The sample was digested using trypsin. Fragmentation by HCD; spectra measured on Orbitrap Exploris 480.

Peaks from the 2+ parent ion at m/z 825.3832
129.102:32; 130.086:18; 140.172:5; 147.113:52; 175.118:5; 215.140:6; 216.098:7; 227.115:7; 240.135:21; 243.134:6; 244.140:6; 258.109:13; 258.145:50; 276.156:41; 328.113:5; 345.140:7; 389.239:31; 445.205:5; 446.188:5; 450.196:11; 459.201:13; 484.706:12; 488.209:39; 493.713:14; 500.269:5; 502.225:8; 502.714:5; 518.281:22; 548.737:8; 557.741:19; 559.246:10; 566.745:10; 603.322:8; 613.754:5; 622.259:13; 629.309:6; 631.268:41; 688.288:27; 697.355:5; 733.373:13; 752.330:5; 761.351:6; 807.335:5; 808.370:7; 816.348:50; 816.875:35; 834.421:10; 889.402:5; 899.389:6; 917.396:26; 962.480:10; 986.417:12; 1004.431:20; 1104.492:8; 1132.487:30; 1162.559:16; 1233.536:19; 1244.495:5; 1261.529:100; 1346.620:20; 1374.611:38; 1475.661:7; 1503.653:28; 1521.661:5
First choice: SREDAEQTSQEIEK
P(correct): 99%
PTMs: none
Calculated mass: 1648.7540 Da
Error: -1.3 ppm
Backbone bonds with an ion: 11 of 13
Neutral mass: 1648.752 Da
Assignments:
129.102:32 = y1-H2O; 130.086:18 = y1-NH3; 140.172:5 = ?; 147.113:52 = y1; 175.118:5 = ?; 215.140:6 = internal EI-CO; 216.098:7 = internal SQ; 227.115:7 = b2-NH3; 240.135:21 = ?; 243.134:6 = internal EI; 244.140:6 = b2; 258.109:13 = internal EQ; 258.145:50 = y2-H2O; 276.156:41 = y2; 328.113:5 = ?; 345.140:7 = internal SQE; 389.239:31 = y3; 445.205:5 = internal QTSQ; 446.188:5 = internal EQTS; 450.196:11 = b8-H2O^2+; 459.201:13 = b8^2+; 484.706:12 = ?; 488.209:39 = b4; 493.713:14 = b9-H2O^2+; 500.269:5 = y4-H2O; 502.225:8 = ?; 502.714:5 = b9^2+; 518.281:22 = y4; 548.737:8 = ?; 557.741:19 = b10-H2O^2+; 559.246:10 = b5; 566.745:10 = b10^2+; 603.322:8 = ?; 613.754:5 = ?; 622.259:13 = b11-H2O^2+; 629.309:6 = y5-NH3; 631.268:41 = b11^2+; 688.288:27 = b6; 697.355:5 = ?; 733.373:13 = y6; 752.330:5 = b13^2+; 761.351:6 = ?; 807.335:5 = ?; 808.370:7 = ?; 816.348:50 = b7; 816.875:35 = parent-NH3^2+; 834.421:10 = y7; 889.402:5 = a8; 899.389:6 = b8-H2O; 917.396:26 = b8; 962.480:10 = y8; 986.417:12 = b9-H2O; 1004.431:20 = b9; 1104.492:8 = a10; 1132.487:30 = b10; 1162.559:16 = y10; 1233.536:19 = a11; 1244.495:5 = b11-NH3; 1261.529:100 = b11; 1346.620:20 = a12; 1374.611:38 = b12; 1475.661:7 = a13; 1503.653:28 = b13; 1521.661:5 = ?